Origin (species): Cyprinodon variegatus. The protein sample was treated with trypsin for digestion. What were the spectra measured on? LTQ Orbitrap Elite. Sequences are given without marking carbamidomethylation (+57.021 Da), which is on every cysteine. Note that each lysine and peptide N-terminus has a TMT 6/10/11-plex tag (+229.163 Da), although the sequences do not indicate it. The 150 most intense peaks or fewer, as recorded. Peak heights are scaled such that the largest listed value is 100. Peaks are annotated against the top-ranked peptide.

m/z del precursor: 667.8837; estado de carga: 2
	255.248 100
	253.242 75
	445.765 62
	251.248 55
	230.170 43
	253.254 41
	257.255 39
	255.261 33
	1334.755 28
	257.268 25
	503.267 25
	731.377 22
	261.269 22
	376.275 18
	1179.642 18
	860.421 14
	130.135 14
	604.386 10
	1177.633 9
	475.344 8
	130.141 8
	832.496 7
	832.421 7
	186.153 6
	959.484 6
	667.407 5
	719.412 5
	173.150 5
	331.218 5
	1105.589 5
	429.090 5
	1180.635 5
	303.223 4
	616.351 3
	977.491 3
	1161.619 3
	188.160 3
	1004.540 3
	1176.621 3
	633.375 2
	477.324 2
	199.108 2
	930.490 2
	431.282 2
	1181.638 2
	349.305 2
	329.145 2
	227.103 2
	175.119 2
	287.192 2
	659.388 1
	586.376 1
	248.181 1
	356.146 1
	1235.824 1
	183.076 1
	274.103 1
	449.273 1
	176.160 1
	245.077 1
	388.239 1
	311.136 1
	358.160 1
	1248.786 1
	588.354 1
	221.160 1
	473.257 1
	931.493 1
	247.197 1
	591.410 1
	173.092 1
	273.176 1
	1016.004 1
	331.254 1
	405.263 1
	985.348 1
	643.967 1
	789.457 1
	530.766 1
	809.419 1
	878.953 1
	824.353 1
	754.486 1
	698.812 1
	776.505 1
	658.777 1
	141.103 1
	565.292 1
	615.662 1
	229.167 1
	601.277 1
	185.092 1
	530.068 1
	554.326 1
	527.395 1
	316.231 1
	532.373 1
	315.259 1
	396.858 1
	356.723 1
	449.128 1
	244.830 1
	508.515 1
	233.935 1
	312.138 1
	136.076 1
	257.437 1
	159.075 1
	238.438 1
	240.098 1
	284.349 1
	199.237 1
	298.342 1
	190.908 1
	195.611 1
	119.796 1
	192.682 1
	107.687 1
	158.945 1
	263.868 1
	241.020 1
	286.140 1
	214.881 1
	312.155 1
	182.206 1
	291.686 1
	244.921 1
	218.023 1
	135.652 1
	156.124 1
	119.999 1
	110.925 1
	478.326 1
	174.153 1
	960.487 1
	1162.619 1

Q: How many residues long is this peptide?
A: It contains 8 residues.

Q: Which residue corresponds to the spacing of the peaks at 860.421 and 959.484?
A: Observed difference: 99.063. Matching residue: valine (V). Residue mass: 99.068.

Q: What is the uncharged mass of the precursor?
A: Neutral mass: 1333.753 Da; formula: (m/z − 1.00728) × 2.

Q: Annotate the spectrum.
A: 130.135 (tag reporter), 130.141 (tag reporter), 230.170 (cleaved tag), 303.223 (a_1), 331.218 (b_1), 376.275 (y_1), 388.239 (b_2), 475.344 (y_2), 503.267 (b_3), 586.376 (y_3-H2O), 588.354 (a_4), 604.386 (y_3), 616.351 (b_4), 719.412 (y_4), 731.377 (b_5), 832.421 (a_6), 832.496 (y_5), 860.421 (b_6), 930.490 (y_6-NH3), 931.493 (a_7), 959.484 (b_7), 960.487 (b_7 M+1), 1004.540 (y_7), 1334.755 (precursor)

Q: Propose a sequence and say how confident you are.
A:
* TGDLDEVK	high, 99%

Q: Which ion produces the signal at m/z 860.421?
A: m/z 860.421 is due to b_6, that is, the first 6 residues (TGDLDE), charge 1+.

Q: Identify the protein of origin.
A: Uncharacterized protein (A0A3Q2DL12), residues 12 to 19.

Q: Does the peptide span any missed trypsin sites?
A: No, none.